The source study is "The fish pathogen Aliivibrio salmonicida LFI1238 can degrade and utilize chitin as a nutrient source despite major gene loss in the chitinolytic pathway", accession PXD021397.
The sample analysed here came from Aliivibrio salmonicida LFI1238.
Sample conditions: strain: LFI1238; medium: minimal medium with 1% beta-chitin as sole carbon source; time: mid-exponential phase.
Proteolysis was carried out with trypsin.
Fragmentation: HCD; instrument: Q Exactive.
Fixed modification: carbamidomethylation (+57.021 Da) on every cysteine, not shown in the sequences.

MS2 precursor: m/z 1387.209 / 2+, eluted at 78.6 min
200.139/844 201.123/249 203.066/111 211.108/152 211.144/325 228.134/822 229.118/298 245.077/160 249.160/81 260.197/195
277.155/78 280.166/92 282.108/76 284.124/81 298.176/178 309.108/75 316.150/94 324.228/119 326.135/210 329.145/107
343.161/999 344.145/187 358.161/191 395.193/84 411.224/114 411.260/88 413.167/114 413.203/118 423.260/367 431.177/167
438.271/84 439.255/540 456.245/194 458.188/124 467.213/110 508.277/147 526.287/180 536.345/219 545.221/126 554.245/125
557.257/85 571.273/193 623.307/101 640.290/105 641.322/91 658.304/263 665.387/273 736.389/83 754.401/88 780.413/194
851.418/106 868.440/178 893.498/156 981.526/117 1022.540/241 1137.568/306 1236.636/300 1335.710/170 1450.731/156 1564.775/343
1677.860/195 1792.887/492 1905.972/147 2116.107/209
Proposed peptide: NIDLDSPLIDINDVVDELDELYLK
Est. probability: 0.99
Theoretical neutral mass: 2772.3957 Da; Explained intensity: 88%; Cleavages seen: 20 of 23; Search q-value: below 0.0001; Precursor neutral mass: 2772.403 Da; Order taken from the database: N1-I2, P7-L8, L23-K24
What each peak is: 343.161 = b3+, 200.139 = a2+, 228.134 = b2+, 439.255 = PLID internal, 1792.887 = y15+, 423.260 = y3+, 1564.775 = y13+, 211.144 = PL internal, 1137.568 = y9+, 1236.636 = y10+, 229.118 = ID internal, 665.387 = y5+, 658.304 = b6+, 201.123 = ID-CO internal, 1022.540 = y8+, 536.345 = y4+, 326.135 = b3-NH3+, 2116.107 = y18+, 1677.860 = y14+, 260.197 = y2+, 456.245 = b4+, 780.413 = y6+, 571.273 = b5+, 358.161 = DEL internal, 344.145 = DLD internal, 868.440 = b8+, 298.176 = SPL internal, 1335.710 = y11+, 431.177 = DLDS internal, 245.077 = DE internal, 1450.731 = y12+, 893.498 = y7+, 211.108 = b2-NH3+, 1905.972 = y16+, 554.245 = b5-NH3+, 458.188 = DIND internal, 324.228 = PLI internal, 413.203 = LDSP internal, 981.526 = b9+, 203.066 = DS internal, 329.145 = NDV internal, 851.418 = b8-NH3+, 640.290 = b6-H2O+, 316.150 = LDS internal, 280.166 = SPL-H2O internal, 411.260 = SPLI internal, 249.160 = LY-CO internal, 277.155 = LY internal